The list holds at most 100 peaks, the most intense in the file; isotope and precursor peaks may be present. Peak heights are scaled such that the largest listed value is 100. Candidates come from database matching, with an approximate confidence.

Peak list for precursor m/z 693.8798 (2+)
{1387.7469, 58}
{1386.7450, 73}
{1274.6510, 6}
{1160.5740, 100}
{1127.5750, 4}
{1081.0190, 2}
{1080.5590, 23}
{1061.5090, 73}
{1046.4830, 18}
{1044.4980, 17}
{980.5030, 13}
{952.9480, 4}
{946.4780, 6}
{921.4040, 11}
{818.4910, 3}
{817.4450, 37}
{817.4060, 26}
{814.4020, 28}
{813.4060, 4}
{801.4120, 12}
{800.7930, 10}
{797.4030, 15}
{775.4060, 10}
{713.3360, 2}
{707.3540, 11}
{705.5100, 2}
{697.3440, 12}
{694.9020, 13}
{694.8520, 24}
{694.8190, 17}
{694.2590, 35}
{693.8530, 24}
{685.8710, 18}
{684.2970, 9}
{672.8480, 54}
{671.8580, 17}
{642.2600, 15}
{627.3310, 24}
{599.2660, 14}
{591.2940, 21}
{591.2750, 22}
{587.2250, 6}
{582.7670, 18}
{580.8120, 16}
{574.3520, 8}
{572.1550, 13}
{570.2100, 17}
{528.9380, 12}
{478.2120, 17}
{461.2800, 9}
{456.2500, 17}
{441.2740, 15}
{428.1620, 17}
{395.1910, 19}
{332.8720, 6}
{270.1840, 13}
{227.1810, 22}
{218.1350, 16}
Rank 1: ILVDENEILNSK
ID confidence: very high
Precursor error: +3.5 ppm
Backbone bonds with an ion: 6 of 11
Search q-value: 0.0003
Neutral mass: 1385.745 Da
Fragment matches: b4 at 441.2740 | y4 at 461.2800 | y5 at 574.3520 | b7 at 813.4060 | y7 at 817.4450 | y8 at 946.4780 | y9-NH3 at 1044.4980 | y9 at 1061.5090 | y10 at 1160.5740 | p at 1386.7450 | p M+1 at 1387.7469

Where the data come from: The sample analysed here came from Arabidopsis thaliana. Sample conditions: material: flower buds; genotype: pPCNA1-PCNA1-TagRFP expressing; treatment: pull-down with RFP-Trap; extract: formaldehyde cross-linked RFP-Trap immunoprecipitate. The enzyme used for digestion was trypsin. The experiment used timsTOF Pro 2 as its mass spectrometer.